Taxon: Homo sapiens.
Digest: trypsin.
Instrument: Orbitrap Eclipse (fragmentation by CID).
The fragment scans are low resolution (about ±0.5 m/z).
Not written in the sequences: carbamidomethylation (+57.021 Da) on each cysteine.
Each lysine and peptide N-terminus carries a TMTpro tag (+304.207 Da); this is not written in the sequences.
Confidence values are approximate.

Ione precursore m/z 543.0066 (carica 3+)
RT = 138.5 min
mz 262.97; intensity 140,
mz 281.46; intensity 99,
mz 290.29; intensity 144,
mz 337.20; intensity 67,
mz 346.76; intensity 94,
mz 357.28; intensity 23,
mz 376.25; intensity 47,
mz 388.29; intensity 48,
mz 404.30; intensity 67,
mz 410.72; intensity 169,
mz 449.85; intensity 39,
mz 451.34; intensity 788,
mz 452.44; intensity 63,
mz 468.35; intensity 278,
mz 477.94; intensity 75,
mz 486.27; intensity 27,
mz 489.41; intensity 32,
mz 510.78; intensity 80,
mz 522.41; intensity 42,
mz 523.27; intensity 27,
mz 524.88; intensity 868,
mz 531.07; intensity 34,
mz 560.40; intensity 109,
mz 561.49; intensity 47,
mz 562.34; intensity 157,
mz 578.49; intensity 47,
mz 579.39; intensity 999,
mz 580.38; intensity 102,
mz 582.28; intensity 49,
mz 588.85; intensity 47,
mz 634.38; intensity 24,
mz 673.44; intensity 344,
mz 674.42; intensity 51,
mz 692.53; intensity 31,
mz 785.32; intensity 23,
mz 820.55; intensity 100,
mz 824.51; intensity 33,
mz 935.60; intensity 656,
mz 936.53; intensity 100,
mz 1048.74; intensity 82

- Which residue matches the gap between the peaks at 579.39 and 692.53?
  The gap is 113.14, which matches leucine or isoleucine (L/I), residue mass 113.08.

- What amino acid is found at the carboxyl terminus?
  Lysine (K)

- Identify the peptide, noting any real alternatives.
  1) ALALFDIQK | firm

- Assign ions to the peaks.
  * 451.34 = y1
* 579.39 = y2
* 290.29 = y2++
* 692.53 = y3
* 346.76 = y3++
* 404.30 = y4++
* 477.94 = y5++
* 376.25 = b1
* 489.41 = b2
* 560.40 = b3
* 673.44 = b4
* 337.20 = b4++
* 820.55 = b5
* 410.72 = b5++
* 935.60 = b6
* 468.35 = b6++
* 1048.74 = b7
* 524.88 = b7++
* 588.85 = b8++
* 562.34 = y2-NH3
* 452.44 = y1 iso1
* 561.49 = b3 iso1
* 580.38 = y2 iso1
* 674.42 = b4 iso1
* 936.53 = b6 iso1

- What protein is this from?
  Zinc finger protein 8 (ZNF8, P17098), residues 537 to 545.

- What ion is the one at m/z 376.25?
  Ion b1 is the peak at m/z 376.25: the first residue (A), charge 1+.

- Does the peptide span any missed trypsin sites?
  Zero.